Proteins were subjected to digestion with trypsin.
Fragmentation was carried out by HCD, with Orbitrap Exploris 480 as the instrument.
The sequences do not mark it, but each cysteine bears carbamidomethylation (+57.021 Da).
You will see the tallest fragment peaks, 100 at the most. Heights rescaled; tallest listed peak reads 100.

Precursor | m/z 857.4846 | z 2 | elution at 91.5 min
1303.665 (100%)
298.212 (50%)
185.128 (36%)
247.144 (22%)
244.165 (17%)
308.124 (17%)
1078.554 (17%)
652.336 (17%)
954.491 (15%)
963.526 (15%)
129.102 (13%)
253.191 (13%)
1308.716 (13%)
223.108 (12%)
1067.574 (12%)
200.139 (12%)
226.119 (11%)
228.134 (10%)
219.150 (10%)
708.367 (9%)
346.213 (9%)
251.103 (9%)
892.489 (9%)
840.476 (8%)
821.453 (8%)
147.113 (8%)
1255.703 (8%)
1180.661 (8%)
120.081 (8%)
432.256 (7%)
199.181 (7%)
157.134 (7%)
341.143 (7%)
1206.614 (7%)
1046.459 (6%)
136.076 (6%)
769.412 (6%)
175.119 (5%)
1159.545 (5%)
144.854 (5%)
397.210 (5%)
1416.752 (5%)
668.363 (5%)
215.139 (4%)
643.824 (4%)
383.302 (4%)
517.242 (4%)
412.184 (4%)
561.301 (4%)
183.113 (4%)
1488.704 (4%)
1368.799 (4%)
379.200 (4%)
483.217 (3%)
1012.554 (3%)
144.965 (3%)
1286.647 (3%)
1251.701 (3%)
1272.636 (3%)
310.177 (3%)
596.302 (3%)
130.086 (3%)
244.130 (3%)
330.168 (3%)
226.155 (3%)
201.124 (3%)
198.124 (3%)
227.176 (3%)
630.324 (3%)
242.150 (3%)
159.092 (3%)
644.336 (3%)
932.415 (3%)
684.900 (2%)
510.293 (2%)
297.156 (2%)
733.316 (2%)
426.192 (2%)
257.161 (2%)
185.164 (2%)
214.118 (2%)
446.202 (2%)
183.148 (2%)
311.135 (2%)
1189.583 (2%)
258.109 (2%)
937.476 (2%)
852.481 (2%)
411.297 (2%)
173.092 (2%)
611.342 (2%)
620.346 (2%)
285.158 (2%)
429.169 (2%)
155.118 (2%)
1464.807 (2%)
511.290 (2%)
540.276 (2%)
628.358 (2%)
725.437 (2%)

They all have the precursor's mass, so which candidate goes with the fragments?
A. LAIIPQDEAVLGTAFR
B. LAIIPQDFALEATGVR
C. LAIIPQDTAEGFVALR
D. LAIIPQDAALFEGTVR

Which one? D, LAIIPQDAALFEGTVR. b and y ions matched to peaks: 10 for A, 11 for B, 11 for C and 15 for D.

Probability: 99%
Identified fragments: [(120.081, "Imm-F"), (157.134, "a2+"), (175.119, "y1+"), (183.113, "TV-H2O internal"), (185.128, "b2+"), (198.124, "PQ-CO internal"), (199.181, "II-CO internal"), (201.124, "TV internal"), (226.119, "PQ internal"), (227.176, "II internal"), (257.161, "y2-NH3+"), (258.109, "DAA internal"), (298.212, "b3+"), (341.143, "PQD internal"), (383.302, "a4+"), (411.297, "b4+"), (412.184, "PQDA internal"), (432.256, "y4+"), (483.217, "PQDAA internal"), (561.301, "y5+"), (596.302, "PQDAAL internal"), (643.824, "y12-NH3++"), (652.336, "y12++"), (708.367, "y6+"), (821.453, "y7+"), (892.489, "y8+"), (963.526, "y9+"), (1078.554, "y10+"), (1189.583, "y11-NH3+"), (1206.614, "y11+"), (1286.647, "y12-NH3+"), (1303.665, "y12+"), (1416.752, "y13+")]
Another precursor seems to contribute: SYGVGALINATGTLSYK [z=2] - y1+ 147.113, b2+ 251.103, b3+ 308.124, y2+ 310.177, y3+ 397.210, y4+ 510.293, y5+ 611.342, y6+ 668.363, y7+ 769.412, y9+ 954.491, y10+ 1067.574, y11+ 1180.661, y12+ 1251.701, y13+ 1308.716, y15+ 1464.807